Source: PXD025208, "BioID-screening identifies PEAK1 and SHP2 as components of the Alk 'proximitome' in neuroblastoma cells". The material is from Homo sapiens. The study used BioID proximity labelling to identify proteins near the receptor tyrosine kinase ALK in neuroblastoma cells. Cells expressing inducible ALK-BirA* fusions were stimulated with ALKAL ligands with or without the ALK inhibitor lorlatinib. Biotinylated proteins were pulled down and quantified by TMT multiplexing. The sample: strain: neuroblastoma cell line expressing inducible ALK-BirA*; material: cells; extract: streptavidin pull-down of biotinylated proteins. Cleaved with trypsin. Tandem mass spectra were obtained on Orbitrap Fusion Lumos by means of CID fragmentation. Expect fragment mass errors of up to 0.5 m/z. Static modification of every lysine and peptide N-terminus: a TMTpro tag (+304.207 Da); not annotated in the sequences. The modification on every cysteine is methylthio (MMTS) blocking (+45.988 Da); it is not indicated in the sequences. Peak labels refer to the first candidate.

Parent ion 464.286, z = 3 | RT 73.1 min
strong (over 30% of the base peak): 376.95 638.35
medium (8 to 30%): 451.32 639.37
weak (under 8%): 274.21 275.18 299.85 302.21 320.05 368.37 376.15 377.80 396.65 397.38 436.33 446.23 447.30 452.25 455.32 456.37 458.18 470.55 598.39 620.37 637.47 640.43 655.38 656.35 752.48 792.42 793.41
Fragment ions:
451.32 → y1
299.85 → y2²⁺
655.38 → y3
752.48 → y4
376.95 → y4²⁺
638.35 → b3
792.42 → b5
396.65 → b5²⁺
639.37 → b3 13C
656.35 → y3 13C
Potential peptides:
#1 FSVPGFK picked at isotope +1 (prob. 0.90)
#2 FFGGRAK (prob. 0.05)
Another sequence also explains some of the peaks.
Calculated mass: 1388.8313 Da
Share of listed intensity explained: 79%